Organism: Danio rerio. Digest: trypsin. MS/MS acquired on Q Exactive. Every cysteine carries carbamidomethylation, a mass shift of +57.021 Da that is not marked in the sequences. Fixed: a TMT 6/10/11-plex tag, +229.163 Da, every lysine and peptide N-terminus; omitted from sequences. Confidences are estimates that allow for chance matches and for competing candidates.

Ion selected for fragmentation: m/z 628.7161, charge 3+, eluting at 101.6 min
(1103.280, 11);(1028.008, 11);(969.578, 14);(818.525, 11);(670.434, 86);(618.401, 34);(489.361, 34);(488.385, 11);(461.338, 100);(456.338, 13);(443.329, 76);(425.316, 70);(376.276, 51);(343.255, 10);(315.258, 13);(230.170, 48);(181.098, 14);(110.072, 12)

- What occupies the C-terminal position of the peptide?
  Lysine, i.e. K.

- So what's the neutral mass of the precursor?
  1883.126 Da, i.e. (m/z − 1.00728) × 3.

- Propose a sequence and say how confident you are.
  * LIVDLADPTVELK 99%

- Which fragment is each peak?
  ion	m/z
intact tag	230.170
a1	315.258
b1	343.255
y1	376.276
b2	456.338
y2	489.361
y3	618.401
b4	670.434
y5	818.525
b7	969.578

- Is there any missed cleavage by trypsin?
  None were missed.